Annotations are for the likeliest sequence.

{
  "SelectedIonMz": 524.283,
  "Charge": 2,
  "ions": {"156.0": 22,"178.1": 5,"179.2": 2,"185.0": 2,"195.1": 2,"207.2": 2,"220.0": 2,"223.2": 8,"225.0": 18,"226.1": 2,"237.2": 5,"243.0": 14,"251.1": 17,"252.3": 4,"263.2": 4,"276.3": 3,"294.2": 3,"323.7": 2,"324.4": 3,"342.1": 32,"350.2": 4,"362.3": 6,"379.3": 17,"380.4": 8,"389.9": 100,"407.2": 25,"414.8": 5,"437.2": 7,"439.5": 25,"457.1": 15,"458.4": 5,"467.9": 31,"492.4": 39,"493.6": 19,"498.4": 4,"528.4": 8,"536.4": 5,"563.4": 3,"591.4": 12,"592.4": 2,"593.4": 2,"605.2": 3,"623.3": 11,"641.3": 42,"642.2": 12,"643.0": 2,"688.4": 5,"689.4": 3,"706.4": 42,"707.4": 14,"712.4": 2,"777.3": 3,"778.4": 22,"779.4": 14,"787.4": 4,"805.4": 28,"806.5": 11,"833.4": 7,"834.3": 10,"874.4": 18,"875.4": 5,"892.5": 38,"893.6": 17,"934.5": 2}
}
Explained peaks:
* 156.0 = y1+
* 243.0 = y2+
* 342.1 = y3+
* 457.1 = y4+
* 528.4 = y5+
* 641.3 = y6+
* 778.4 = y7+
* 389.9 = y7++
* 439.5 = y8++
* 934.5 = y9+
* 467.9 = y9++
* 407.2 = b4+
* 591.4 = b6+
* 706.4 = b7+
* 805.4 = b8+
* 892.5 = b9+
* 225.0 = y2-H2O+
* 623.3 = y6-H2O+
* 688.4 = b7-H2O+
* 787.4 = b8-H2O+
* 874.4 = b9-H2O+
* 379.3 = a4+
* 563.4 = a6+
* 592.4 = b6+ iso1
* 642.2 = y6+ iso1
* 707.4 = b7+ iso1
* 779.4 = y7+ iso1
* 806.5 = b8+ iso1
* 875.4 = b9-H2O+ iso1
* 893.6 = b9+ iso1
Matches:
1. LGVHIADVSH 0.99
Modified residues: none
Explained intensity: 75%
Backbone bonds with an ion: 9 of 9
Protein: Ribonuclease R (rnr, O32231)
Location: 283-292
Precursor neutral mass: 1046.551 Da
Specificity: one end was not made by the enzyme
Order taken from the database: none

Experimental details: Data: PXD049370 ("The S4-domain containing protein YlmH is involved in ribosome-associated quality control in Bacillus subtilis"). Sampled organism(s): Bacillus subtilis subsp. subtilis str. 168. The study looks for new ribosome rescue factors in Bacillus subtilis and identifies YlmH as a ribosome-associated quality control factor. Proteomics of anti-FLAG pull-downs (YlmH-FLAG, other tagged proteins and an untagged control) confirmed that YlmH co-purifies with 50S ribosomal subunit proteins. Recorded for this sample: strain: 168; material: cells; medium: LB; extract: anti-FLAG affinity pull-down, in-gel tryptic digest. Cleavage enzyme: trypsin. Instrument for these spectra: Q Exactive Plus. Fragment tolerance: 0.5 m/z.